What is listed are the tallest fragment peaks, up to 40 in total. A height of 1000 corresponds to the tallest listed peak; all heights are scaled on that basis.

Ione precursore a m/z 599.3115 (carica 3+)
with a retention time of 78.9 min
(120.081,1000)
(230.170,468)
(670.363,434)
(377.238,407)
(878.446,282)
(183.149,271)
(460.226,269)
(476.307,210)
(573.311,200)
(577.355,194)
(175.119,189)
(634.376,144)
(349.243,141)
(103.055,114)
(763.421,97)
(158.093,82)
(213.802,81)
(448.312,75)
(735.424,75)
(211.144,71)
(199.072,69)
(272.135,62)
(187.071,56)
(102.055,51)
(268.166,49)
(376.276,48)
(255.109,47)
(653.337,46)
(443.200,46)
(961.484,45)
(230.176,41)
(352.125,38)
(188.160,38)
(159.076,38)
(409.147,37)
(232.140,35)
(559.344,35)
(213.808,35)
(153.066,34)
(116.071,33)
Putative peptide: (+229.16)-FVTGEDTFPLGNNR (very strong)
Modifications: a TMT 6/10/11-plex tag on the N-terminus | Formula: C77[13C]4H123N20[15N]O25 | Mass error: +1.3 ppm | Share of listed intensity explained: 89% | Measured neutral mass: 1794.913 Da | Residues whose order the peaks leave open: T7-F8, G11-N13
Assignments:
(120.081,1000) [imm. F]
(230.170,468) [tag ion]
(670.363,434) [y6]
(377.238,407) [b1]
(878.446,282) [b6]
(183.149,271) [internal PL-CO]
(460.226,269) [y4]
(476.307,210) [b2]
(573.311,200) [y5]
(577.355,194) [b3]
(175.119,189) [y1]
(634.376,144) [b4]
(349.243,141) [a1]
(103.055,114) [?]
(763.421,97) [b5]
(158.093,82) [y1-NH3]
(213.802,81) [?]
(448.312,75) [a2]
(735.424,75) [a5]
(211.144,71) [internal PL]
(199.072,69) [?]
(272.135,62) [y2-NH3]
(187.071,56) [internal GE]
(102.055,51) [imm. E]
(268.166,49) [internal PLG]
(376.276,48) [?]
(255.109,47) [?]
(653.337,46) [y6-NH3]
(443.200,46) [y4-NH3]
(961.484,45) [b7-H2O]
(230.176,41) [?]
(352.125,38) [?]
(188.160,38) [?]
(159.076,38) [internal TG]
(409.147,37) [?]
(232.140,35) [?]
(559.344,35) [b3-H2O]
(213.808,35) [?]
(153.066,34) [?]
(116.071,33) [?]

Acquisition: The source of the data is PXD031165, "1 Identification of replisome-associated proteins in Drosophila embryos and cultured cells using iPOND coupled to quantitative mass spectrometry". The sample material stems from Drosophila melanogaster. The sample: material: whole embryos; time: 3-5 h after egg laying (post-MZT); extract: iPOND streptavidin pull-down of EdU-labelled nascent chromatin; multiplexed conditions: EdU pulse and thymidine chase replicates. Proteins were digested with trypsin. Precursor fragmentation: HCD.